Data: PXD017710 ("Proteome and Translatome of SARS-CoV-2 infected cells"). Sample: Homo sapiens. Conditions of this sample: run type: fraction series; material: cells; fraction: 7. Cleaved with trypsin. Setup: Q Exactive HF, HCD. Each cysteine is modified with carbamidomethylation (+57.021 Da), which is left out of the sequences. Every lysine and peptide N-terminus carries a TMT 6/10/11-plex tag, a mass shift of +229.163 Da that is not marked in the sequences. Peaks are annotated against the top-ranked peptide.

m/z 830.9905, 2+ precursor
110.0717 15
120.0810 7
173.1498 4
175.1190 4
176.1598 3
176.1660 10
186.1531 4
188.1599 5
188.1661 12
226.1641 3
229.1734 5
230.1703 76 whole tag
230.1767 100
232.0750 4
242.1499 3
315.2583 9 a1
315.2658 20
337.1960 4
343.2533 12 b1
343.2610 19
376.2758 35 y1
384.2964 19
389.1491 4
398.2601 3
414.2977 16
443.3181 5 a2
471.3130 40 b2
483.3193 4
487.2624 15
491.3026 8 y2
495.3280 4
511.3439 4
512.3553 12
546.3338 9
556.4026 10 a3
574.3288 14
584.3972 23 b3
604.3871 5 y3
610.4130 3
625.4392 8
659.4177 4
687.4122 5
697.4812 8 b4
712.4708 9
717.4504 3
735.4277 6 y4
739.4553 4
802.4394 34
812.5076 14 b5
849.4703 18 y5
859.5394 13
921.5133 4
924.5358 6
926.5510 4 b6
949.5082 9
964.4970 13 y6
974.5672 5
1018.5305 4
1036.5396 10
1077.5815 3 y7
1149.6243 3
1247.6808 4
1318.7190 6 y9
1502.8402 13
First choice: IQLIN(deam)NMLDK
ID confidence: 99%
Mods: deamidation on N5; Mass error: +1.8 ppm; Backbone bonds with an ion: 9 of 9; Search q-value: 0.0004